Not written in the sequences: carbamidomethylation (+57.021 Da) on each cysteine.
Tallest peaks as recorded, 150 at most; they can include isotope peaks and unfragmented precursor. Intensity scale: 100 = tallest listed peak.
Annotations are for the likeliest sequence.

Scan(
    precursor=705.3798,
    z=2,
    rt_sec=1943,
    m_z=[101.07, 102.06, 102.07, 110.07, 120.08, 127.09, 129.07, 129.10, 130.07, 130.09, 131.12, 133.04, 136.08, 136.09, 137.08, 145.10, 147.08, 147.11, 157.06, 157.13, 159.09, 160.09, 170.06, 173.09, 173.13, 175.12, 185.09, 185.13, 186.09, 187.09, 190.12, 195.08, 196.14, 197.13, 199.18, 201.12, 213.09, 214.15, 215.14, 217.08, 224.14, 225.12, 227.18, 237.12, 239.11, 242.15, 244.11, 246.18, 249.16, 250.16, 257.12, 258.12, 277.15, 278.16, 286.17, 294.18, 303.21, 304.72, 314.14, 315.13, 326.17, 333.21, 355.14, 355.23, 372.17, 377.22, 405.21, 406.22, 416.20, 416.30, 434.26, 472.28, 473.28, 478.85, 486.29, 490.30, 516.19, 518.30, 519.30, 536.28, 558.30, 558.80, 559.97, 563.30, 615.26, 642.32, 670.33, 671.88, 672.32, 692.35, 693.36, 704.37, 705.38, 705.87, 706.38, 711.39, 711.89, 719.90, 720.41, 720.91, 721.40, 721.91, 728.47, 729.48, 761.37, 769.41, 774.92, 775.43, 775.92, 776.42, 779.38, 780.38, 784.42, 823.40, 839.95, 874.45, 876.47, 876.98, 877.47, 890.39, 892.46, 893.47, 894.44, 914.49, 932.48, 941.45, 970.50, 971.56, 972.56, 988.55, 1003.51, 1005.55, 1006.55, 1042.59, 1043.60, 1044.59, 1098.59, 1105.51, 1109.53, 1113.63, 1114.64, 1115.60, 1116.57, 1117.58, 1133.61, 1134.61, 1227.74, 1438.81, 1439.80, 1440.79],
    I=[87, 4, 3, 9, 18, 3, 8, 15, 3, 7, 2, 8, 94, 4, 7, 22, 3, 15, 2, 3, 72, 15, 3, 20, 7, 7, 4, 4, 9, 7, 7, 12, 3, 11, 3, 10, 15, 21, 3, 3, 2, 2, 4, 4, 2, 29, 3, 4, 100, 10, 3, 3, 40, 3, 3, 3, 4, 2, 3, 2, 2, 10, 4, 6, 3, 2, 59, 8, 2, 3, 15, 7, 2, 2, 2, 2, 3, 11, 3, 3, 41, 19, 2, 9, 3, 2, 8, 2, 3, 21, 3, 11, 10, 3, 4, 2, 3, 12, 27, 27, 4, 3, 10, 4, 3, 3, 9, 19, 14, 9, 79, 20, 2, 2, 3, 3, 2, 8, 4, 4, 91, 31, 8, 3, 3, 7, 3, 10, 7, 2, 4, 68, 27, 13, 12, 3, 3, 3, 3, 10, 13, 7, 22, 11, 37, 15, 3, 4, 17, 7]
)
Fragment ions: 101.07 [Imm-Q], 102.06 [Imm-E], 102.07 [Imm-Q iso1], 129.10 [y1-H2O], 130.09 [y1-NH3], 136.08 [Imm-Y], 137.08 [Imm-Y iso1], 147.11 [y1], 173.13 [int LS-CO], 199.18 [int IL-CO], 201.12 [int LS], 214.15 [int LQ-CO], 217.08 [int SE], 227.18 [int IL], 242.15 [int LQ], 246.18 [y2], 249.16 [a2], 250.16 [a2 iso1], 277.15 [b2], 278.16 [b2 iso1], 333.21 [y3], 355.23 [int LQI], 377.22 [a3], 405.21 [b3], 406.22 [b3 iso1], 434.26 [y4], 490.30 [a4], 518.30 [b4], 519.30 [b4 iso1], 558.30 [y10-H2O²⁺], 558.80 [y10-H2O²⁺ iso1], 563.30 [y5], 692.35 [y6], 705.38 [prec²⁺], 761.37 [y7-H2O], 779.38 [y7], 780.38 [y7 iso1], 874.45 [y8-H2O], 892.46 [y8], 893.47 [y8 iso1], 1005.55 [y9], 1006.55 [y9 iso1], 1115.60 [y10-H2O], 1116.57 [y10-NH3], 1117.58 [y10-NH3 iso1], 1133.61 [y10], 1134.61 [y10 iso1]
Peptide: YLQILSEETSVK
Conf.: 99%
Competing matches: none close
Mods: none
Formula: C63H104N14O22
Precursor error: +0.1 ppm
Intensity explained: 61%
Bond coverage: 10 of 11
Organism: Homo sapiens
Precursor neutral mass: 1408.745 Da

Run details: Species sampled: Homo sapiens. The sample: run type: fraction series; strain: MHCC97H; material: cells; health: hepatocellular carcinoma; method: Q Exactive, data-dependent LC-MS/MS; fraction: fraction 6. Fragmentation type: HCD.